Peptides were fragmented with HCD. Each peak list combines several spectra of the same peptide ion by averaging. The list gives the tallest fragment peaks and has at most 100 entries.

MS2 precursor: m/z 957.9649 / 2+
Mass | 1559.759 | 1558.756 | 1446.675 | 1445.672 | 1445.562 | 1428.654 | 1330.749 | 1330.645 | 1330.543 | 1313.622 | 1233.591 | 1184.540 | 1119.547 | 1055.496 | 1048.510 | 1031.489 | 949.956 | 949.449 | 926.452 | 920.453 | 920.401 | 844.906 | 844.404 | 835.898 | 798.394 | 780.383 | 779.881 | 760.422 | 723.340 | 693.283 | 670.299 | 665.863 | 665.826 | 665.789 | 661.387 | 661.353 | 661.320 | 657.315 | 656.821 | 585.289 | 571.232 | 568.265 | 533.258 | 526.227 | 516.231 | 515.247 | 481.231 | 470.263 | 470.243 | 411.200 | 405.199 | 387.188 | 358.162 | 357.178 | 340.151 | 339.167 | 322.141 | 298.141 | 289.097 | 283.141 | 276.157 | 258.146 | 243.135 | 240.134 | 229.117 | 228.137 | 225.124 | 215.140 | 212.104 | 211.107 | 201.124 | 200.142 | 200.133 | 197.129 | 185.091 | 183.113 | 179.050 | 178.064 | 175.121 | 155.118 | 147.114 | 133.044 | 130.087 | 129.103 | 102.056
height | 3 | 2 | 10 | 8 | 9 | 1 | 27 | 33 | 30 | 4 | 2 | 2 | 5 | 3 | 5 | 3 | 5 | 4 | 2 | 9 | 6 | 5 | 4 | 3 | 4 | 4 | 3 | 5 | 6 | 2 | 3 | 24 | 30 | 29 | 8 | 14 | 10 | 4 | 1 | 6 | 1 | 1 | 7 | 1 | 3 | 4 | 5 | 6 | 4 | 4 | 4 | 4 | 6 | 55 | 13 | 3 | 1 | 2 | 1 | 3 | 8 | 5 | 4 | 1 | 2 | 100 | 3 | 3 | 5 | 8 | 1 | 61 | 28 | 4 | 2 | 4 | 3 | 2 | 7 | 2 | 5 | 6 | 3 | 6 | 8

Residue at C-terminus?
Lysine (K)

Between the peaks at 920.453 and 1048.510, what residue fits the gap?
With a residue mass of 128.059, glutamine (Q) matches the gap of 128.057.

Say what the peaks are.
147.114 (y1 +K) | 276.157 (y2 +E) | 405.199 (y3 +E) | 533.258 (y4 +Q) | 661.353 (y5 +K) | 760.422 (y6 +V) | 920.453 (y7 +C[Carbamidomethyl]) | 1048.510 (y8 +Q) | 1119.547 (y9 +A) | 1233.591 (y10 +N) | 1330.645 (y11 +P) | 665.826 (y11^2) | 1445.672 (y12 +D) | 723.340 (y12^2) | 1558.756 (y13 +I) | 779.881 (y13^2) | 844.404 (y14^2 +E) | 228.137 (b2 +NL) | 357.178 (b3 +E) | 470.263 (b4 +I) | 585.289 (b5 +D) | 129.103 (y1-H2O) | 130.087 (y1-NH3) | 258.146 (y2-H2O) | 387.188 (y3-H2O) | 515.247 (y4-H2O) | 516.231 (y4-NH3) | 1031.489 (y8-NH3) | 1313.622 (y11-NH3) | 656.821 (y11-H2O^2) | 657.315 (y11-NH3^2) | 1428.654 (y12-NH3) | 835.898 (y14-NH3^2) | 211.107 (b2-NH3) | 339.167 (b3-H2O) | 340.151 (b3-NH3) | 568.265 (b5-NH3) | 200.142 (a2) | 949.449 (p-NH3^2) | 201.124 (int ID-CO) | 212.104 (int PN) | 215.140 (int LE-CO) | 225.124 (int LE-H2O) | 229.117 (int ID) | 243.135 (int LE) | 283.141 (int PNA) | 289.097 (int QC[Carbamidomethyl]) | 358.162 (int EID) | 411.200 (int PNAQ) | 571.232 (int PNAQC[Carbamidomethyl]) | 670.299 (int PNAQC[Carbamidomethyl]V) | 102.056 (Imm-E) | 133.044 (Imm-C(cam)) | 780.383 (y13^2+i) | 844.906 (y14^2+i) | 949.956 (p-NH3^2+i) | 1446.675 (y12+i) | 1559.759 (y13+i)

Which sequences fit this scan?
NLEIDPNAQC[Carbamidomethyl]VKQEEK, high, 99%

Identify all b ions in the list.
b2, b3, b4 and b5.

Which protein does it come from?
Keratin, type II cuticular Hb3 (KRT83, P78385), residues 97 to 112; number of other genes with the same peptide: 3.

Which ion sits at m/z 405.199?
The ion y3 accounts for m/z 405.199: the last 3 residues (EEK), charge 1+.